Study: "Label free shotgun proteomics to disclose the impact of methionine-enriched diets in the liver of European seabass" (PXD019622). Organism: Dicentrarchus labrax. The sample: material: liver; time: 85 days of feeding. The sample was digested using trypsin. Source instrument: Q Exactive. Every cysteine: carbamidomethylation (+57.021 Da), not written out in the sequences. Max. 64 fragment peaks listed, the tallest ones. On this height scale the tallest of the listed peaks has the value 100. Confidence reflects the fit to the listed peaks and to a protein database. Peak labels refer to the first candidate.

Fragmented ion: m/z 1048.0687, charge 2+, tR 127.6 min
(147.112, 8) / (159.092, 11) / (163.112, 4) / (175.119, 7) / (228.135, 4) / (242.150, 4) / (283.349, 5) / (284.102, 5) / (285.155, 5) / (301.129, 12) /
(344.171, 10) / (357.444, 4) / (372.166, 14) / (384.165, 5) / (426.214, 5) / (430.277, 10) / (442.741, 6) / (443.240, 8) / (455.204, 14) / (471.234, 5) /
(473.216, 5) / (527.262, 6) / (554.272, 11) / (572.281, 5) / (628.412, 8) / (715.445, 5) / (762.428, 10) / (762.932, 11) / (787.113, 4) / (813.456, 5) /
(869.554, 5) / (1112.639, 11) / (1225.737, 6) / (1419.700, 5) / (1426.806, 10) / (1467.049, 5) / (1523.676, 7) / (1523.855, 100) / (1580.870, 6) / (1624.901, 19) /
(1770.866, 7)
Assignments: 175.119 -> y1; 430.277 -> y4; 628.412 -> y6; 869.554 -> y8; 1112.639 -> y10; 1426.806 -> y14; 1523.855 -> y15; 762.428 -> y15++; 1624.901 -> y16; 301.129 -> b3; 372.166 -> b4; 471.234 -> b5; 572.281 -> b6; 554.272 -> b6-H2O; 344.171 -> a4; 443.240 -> a5; 228.135 -> int LN; 242.150 -> int QI; 285.155 -> int GGAV; 159.092 -> imm(W); 762.932 -> y15++ M+1
Potential peptides:
1. WGGAVTPGGSLNEQIVVALAR, 99%
Modified residues: none; Cleavages seen: 10 of 20; Protein: Acyl-CoA-binding domain-containing protein 5 (ACBD5A, E6ZJB2); Position in protein: 403-423; Measured neutral mass: 2094.123 Da; Order not fixed by the main ion series: W1-G3, G8-L11, N12-E13, Q14-I15, A18-A20